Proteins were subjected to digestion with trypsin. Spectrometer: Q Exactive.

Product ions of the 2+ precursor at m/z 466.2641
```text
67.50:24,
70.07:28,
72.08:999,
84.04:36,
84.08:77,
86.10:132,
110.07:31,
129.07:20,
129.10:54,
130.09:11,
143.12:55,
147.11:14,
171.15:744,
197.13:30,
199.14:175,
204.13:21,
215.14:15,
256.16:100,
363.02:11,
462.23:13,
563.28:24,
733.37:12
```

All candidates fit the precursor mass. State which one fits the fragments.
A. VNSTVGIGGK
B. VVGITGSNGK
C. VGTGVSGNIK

B, i.e. VVGITGSNGK.

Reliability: firm
Marked peaks:
147.11 y1
204.13 y2
462.23 y5
563.28 y6
733.37 y8
199.14 b2
256.16 b3
129.10 y1-H2O
130.09 y1-NH3
171.15 a2
197.13 internal-IT-H2O
215.14 internal-IT
72.08 V immonium
84.08 K-NH3 immonium
86.10 L/I immonium